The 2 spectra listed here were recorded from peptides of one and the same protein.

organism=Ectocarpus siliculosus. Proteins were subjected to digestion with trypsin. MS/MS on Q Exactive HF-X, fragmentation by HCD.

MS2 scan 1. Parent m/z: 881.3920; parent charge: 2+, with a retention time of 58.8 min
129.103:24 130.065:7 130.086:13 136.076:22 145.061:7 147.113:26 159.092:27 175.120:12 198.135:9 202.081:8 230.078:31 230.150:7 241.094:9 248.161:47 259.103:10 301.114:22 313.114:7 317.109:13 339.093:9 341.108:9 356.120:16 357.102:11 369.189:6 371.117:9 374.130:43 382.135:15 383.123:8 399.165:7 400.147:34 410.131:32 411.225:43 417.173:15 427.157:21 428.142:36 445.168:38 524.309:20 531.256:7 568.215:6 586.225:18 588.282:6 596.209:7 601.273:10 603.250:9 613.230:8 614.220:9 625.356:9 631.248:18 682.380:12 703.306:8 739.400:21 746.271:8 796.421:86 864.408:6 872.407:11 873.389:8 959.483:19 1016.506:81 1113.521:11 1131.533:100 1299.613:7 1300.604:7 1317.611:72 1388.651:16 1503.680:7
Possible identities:
  GSNDAWDGYGGGTLYTK - 0.99
Assignments: y1 = 147.113, y2 = 248.161, y3 = 411.225, y4 = 524.309, y5 = 625.356, y6 = 682.380, y7 = 739.400, y8 = 796.421, y9 = 959.483, y10 = 1016.506, y11 = 1131.533, y12 = 1317.611, y13 = 1388.651, y14 = 1503.680, b2 = 145.061, b3 = 259.103, b4 = 374.130, b5 = 445.168, b6 = 631.248, b7 = 746.271, y1-H2O = 129.103, y1-NH3 = 130.086, y2-H2O = 230.150, y11-H2O = 1113.521, y12-H2O = 1299.613, b3-H2O = 241.094, b4-H2O = 356.120, b4-NH3 = 357.102, b5-H2O = 427.157, b5-NH3 = 428.142, b6-NH3 = 614.220, a5 = 417.173, a6 = 603.250, internal-SN = 202.081, internal-ND = 230.078, internal-NDA = 301.114, internal-SND = 317.109, Y immonium = 136.076, W immonium = 159.092

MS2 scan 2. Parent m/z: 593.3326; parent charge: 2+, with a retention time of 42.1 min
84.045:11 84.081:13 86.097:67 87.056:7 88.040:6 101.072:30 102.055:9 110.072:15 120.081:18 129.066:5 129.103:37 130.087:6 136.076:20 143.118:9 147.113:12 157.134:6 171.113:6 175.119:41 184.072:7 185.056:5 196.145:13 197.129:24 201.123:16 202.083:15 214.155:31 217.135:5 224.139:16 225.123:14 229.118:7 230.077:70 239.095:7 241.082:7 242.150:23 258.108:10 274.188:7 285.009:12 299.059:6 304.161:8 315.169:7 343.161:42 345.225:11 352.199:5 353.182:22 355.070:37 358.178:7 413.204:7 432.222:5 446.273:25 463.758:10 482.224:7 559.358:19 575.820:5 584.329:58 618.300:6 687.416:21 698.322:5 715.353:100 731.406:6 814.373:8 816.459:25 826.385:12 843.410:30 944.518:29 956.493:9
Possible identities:
  QLQEQLTAVR - 0.99
Assignments: y1 = 175.119, y2 = 274.188, y3 = 345.225, y4 = 446.273, y5 = 559.358, y6 = 687.416, y7 = 816.459, y8 = 944.518, b2 = 242.150, y8-H2O++ = 463.758, b2-H2O = 224.139, b2-NH3 = 225.123, b3-H2O = 352.199, b3-NH3 = 353.182, b4-NH3 = 482.224, a1 = 101.072, a2 = 214.155, parent-H2O++ = 584.329, internal-AV-CO = 143.118, internal-AV = 171.113, internal-QE = 258.108, E-H2O immonium = 84.045, L/I immonium = 86.097, E immonium = 102.055

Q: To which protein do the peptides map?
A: Violaxanthin de-epoxidase, chloroplast (VDE, D7FY70).

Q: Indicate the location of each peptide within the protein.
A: GSNDAWDGYGGGTLYTK (250-266), QLQEQLTAVR (325-334).

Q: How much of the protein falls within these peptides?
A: 27/408 residues (7%).